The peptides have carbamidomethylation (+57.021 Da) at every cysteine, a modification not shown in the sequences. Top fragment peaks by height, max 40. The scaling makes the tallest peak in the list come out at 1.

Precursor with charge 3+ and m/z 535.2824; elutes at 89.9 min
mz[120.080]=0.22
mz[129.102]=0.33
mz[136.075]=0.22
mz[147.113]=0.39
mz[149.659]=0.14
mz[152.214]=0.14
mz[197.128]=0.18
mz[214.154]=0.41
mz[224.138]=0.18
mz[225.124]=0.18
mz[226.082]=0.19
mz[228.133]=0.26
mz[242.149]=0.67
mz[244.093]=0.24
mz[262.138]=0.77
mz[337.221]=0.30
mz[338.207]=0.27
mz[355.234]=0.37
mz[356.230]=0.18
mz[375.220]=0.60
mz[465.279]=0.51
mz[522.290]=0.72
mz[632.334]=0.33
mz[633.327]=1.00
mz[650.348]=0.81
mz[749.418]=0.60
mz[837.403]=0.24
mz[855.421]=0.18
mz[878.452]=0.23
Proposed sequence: QLLQENEVQFLDK
Conf.: very strong, 99%
Modified residues: none
Formula: C71H114N18O24
Matched intensity: 92%
Protein: Fibrinogen-like protein 1 (FGL1, Q08830)
Order not shown by the fragments: Q1-L2, Q4-N6
Ion assignments:
633.327: y5-NH3
650.348: y5
262.138: y2
522.290: y4
242.149: b2
749.418: y6
375.220: y3
465.279: b4-H2O
214.154: a2
147.113: y1
355.234: b3
129.102: y1-H2O
632.334: y5-H2O
337.221: b3-H2O
338.207: b3-NH3
228.133: int(VQ)
244.093: int(EN)
837.403: b7-H2O
878.452: y7
120.080: F immonium
226.082: int(EN-H2O)
225.124: b2-NH3
855.421: b7
224.138: b2-H2O

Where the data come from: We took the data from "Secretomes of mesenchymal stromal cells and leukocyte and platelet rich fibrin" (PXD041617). The sample is from Homo sapiens. The sample: material: L-PRF conditioned medium; extract: conditioned medium, 3 kDa ultrafiltration. Enzymatic digestion was performed using trypsin. The peptide ions were fragmented by HCD; the mass spectrometer was LTQ Orbitrap Elite.